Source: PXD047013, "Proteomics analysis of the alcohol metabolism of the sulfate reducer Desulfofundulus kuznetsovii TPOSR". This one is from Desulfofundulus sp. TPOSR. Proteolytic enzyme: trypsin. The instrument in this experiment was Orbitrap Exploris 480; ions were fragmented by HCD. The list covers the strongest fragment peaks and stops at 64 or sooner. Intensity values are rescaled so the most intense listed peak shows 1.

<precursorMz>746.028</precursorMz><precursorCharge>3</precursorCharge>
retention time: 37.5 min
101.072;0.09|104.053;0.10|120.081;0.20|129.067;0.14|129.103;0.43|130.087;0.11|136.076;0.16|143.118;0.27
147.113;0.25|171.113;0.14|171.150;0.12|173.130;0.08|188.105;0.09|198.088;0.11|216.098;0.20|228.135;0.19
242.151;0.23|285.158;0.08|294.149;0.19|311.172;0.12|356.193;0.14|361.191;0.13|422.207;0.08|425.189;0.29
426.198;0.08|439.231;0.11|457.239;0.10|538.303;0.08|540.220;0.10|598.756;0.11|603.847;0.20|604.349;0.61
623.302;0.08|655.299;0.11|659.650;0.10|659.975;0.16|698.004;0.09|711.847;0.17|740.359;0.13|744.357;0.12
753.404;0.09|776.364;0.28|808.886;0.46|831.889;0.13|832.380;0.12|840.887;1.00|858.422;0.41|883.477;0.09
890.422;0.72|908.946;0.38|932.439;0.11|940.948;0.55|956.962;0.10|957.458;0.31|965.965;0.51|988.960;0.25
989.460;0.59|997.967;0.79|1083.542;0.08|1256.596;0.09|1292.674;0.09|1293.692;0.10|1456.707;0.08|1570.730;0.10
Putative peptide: AGINTVEELIQRNEEDMM(ox)K
Match probability: 0.95
Modified residues: oxidation on M18 | Formula: C91H154N26O35S2 | Matched intensity: 76% | From protein: DNA-directed RNA polymerase subunit alpha (rpoA, A0A1M6GAI9)
Ions assigned:
101.072: a2
104.053: Imm-M
129.067: b2
129.103: y1-H2O
130.087: y1-NH3
143.118: internal GI-CO
147.113: y1
171.113: internal GI
188.105: internal NT-CO
198.088: internal NT-H2O
216.098: internal NT
228.135: internal IN
242.151: b3
285.158: internal GIN
294.149: y2
356.193: b4
361.191: y3-CH4SO
425.189: y3
439.231: b5-H2O
457.239: b5
538.303: b6-H2O
540.220: y4
598.756: y9^2
623.302: y10-CH4SO^2
655.299: y10^2
711.847: y11^2
740.359: precursor-NH3^3
776.364: y12^2
808.886: y13-CH4SO^2
831.889: y13-H2O^2
832.380: y13-NH3^2
840.887: y13^2
858.422: y14-CH4SO^2
890.422: y14^2
908.946: y15-CH4SO^2
932.439: y15-NH3^2
940.948: y15^2
965.965: y16-CH4SO^2
988.960: y16-H2O^2
989.460: y16-NH3^2
997.967: y16^2